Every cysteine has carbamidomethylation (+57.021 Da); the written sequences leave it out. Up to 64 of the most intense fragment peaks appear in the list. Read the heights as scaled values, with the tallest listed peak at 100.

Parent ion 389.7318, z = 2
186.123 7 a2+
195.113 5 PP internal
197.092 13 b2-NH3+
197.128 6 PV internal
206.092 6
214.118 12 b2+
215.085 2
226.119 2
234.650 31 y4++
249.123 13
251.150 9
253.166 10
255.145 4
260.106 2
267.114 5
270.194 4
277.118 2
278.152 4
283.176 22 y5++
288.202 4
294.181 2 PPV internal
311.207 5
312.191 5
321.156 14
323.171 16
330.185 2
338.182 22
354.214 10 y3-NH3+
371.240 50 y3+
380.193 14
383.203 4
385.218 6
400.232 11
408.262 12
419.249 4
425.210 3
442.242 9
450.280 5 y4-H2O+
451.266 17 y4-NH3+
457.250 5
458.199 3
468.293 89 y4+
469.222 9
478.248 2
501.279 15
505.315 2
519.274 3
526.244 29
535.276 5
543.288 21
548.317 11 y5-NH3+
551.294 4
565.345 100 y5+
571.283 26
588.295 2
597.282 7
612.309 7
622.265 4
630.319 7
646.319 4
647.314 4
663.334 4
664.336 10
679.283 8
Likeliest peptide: VNPPPVR (prob. 95%)
Modified residues: none
Molecular formula: C35H59N11O9
Bond coverage: 3 of 6
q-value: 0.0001
From protein: Mkiaa0324 protein-like protein (LMXM_36_5820, E9AU16)
Species: Leishmania mexicana
Measured neutral mass: 777.449 Da
Stretches of unproven order: V1-N2, P5-R7
Likely also present: LRDGEAGMYR/3 at m/z 389.86, with b2+ at 270.194, y2+ at 338.182, b3+ at 385.218, b4+ at 442.242, y3+ at 469.222, y4+ at 526.244, b5+ at 571.283, y5+ at 597.282

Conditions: Sample species: Leishmania mexicana MHOM/GT/2001/U1103. Sample conditions: strain: MHOM/GT/2001/U1103 Cas9 T7; material: flagellar skeletons (axonemes) of promastigotes; genotype: parental (Cas9 T7); extract: detergent- and salt-insoluble flagellar skeleton fraction. Digest: trypsin. Instrument used: Q Exactive. Fragmentation used: HCD.